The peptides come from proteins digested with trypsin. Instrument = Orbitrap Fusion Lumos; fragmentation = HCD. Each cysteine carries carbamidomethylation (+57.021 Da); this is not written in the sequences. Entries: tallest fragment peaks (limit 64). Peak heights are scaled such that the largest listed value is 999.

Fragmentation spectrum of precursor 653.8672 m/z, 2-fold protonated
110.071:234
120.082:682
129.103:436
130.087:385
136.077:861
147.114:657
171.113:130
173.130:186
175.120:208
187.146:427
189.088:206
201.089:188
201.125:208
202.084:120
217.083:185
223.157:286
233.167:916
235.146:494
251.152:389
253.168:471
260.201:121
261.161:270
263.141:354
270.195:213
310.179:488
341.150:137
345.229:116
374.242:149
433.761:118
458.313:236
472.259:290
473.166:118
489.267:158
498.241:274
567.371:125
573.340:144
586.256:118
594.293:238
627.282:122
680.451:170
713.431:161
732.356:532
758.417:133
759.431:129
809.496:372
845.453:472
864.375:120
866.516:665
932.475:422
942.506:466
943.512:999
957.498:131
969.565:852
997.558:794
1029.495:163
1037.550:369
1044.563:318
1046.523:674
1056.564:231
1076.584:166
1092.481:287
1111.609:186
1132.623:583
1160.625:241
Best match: IRPSLIEGMYK (very strong)
Calculated monoisotopic mass: 1305.7115 Da
Mass error: +6.4 ppm
Intensity explained: 39%
Measured neutral mass: 1305.720 Da
Residues the ladder does not order: I1-R2, P3-L5
Ion assignments:
129.103 y1-H2O
130.087 y1-NH3
136.077 imm Y
147.114 y1
253.168 b2-NH3
270.195 b2
310.179 y2
433.761 b8++
498.241 y4
567.371 b5
627.282 y5
680.451 b6
809.496 b7
866.516 b8
969.565 a9
997.558 b9
1037.550 y9
1132.623 a10
1160.625 b10
Probably mixed in: VYTPSNADIGLR (2+), giving y1 175.120, b2 263.141, y3 345.229, y4 458.313, y5 573.340, y8 845.453, y9 942.506